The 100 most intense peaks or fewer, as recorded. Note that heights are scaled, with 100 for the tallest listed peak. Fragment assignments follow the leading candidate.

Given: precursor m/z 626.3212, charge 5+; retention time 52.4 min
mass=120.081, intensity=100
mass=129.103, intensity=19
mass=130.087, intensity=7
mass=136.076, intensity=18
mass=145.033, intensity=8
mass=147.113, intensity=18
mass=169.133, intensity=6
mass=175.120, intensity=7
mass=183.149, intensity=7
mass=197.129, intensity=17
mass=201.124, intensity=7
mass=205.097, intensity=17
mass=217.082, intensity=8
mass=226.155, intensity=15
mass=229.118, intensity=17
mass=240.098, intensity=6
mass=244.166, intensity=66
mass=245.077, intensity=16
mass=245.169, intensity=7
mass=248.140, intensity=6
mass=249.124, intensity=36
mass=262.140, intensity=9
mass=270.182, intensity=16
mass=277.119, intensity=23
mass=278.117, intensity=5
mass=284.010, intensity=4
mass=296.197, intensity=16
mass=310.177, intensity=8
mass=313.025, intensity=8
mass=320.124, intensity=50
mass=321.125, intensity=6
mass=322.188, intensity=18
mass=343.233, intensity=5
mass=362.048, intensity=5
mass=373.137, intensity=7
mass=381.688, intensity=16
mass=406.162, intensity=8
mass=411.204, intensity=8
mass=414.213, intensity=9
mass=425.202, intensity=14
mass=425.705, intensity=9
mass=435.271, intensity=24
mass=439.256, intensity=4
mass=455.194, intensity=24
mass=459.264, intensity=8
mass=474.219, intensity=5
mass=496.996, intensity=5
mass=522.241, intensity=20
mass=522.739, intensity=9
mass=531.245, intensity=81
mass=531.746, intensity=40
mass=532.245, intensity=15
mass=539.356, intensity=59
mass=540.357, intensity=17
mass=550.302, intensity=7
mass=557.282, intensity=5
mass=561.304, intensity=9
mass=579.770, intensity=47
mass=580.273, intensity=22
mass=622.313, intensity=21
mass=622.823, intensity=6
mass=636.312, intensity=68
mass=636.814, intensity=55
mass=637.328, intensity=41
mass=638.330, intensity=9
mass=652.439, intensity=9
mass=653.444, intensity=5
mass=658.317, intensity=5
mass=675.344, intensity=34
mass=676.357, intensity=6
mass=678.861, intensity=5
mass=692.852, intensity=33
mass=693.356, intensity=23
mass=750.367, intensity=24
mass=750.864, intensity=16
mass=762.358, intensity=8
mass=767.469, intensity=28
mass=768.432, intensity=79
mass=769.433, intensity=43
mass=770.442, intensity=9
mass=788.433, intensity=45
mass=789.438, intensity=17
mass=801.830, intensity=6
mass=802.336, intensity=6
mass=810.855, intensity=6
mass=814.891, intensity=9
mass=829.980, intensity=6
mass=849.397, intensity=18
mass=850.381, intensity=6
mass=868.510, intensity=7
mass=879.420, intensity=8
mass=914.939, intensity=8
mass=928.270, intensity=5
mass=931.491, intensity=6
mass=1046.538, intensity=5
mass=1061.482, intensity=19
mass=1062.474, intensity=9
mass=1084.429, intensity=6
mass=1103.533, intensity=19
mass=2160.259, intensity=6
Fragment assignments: 120.081 -> immonium F, 129.103 -> y1-H2O, 130.087 -> y1-NH3, 147.113 -> y1, 169.133 -> int PV-CO, 197.129 -> int PV, 201.124 -> int LD-CO, 205.097 -> int FG, 217.082 -> int TD, 226.155 -> y2-H2O, 229.118 -> int LD, 244.166 -> y2, 245.077 -> int DE, 245.169 -> y2 iso1, 270.182 -> y5++, 296.197 -> int PVV, 320.124 -> int FGD, 321.125 -> int FGD iso1, 343.233 -> y3, 373.137 -> int DEQ, 381.688 -> b8++, 425.202 -> b9++, 425.705 -> b9++ iso1, 439.256 -> int DPLL, 522.241 -> b11-H2O++, 522.739 -> b11-H2O++ iso1, 531.245 -> b11++, 531.746 -> b11++ iso1, 532.245 -> b11++ iso2, 539.356 -> y5, 540.357 -> y5 iso1, 579.770 -> b12++, 580.273 -> b12++ iso1, 636.312 -> b13++, 636.814 -> b13++ iso1, 652.439 -> y6, 653.444 -> y6 iso1, 692.852 -> b14++, 693.356 -> b14++ iso1, 750.367 -> b15++, 750.864 -> b15++ iso1, 762.358 -> b8, 767.469 -> y7, 814.891 -> b16++, 849.397 -> b9, 868.510 -> y8, 1061.482 -> b11
Likeliest peptide: RN(+0.98)GAAGPHSPDPLLDEQAFGDLTDLPVVPK, 99%
PTMs: deamidation on N2
Error: +2.4 ppm
Explained intensity: 61%
Cleavages seen: 15 of 29
Stretches of unproven order: R1-H8, P10-D11, Q17-L22, P26-V27

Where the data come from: The sample material stems from Homo sapiens. The protease used was trypsin. Which fragmentation method? HCD.